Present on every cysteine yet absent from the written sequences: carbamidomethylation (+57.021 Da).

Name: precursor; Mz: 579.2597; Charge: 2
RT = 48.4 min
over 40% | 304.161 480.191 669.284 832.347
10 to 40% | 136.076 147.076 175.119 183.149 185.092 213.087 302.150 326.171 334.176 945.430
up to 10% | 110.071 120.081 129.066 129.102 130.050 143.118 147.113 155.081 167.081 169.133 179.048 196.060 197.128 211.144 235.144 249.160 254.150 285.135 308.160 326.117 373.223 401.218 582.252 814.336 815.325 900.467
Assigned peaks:
m/z 175.119: y1 +R
m/z 304.161: y2 +E
m/z 582.252: y4 +YD
m/z 669.284: y5 +S
m/z 832.347: y6 +Y
m/z 945.430: y7 +I
m/z 213.087: b2 +DP
m/z 326.171: b3 +I
m/z 814.336: y6-18
m/z 815.325: y6-17
m/z 308.160: b3-18
m/z 185.092: a2
m/z 183.149: internal PI-28
m/z 211.144: internal PI
m/z 136.076: imm. Y
Best match: DPIYSYDER, probability 99%
Elemental formula: C51H72N12O19
Theoretical neutral mass: 1156.5037 Da
Protein: Retinal-specific phospholipid-transporting ATPase ABCA4 (ABCA4, F1MWM0)
Organism: Bos taurus
Residues whose order the peaks leave open: D1-P2, Y6-D7

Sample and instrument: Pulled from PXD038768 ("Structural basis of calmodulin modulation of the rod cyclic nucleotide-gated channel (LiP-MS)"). In terms of species, the sample is from Bos taurus. Experimental condition: material: rod outer segment membranes. Proteolytic enzyme: trypsin. Mass spectrometer: Orbitrap Exploris 480. Fragmentation method: HCD.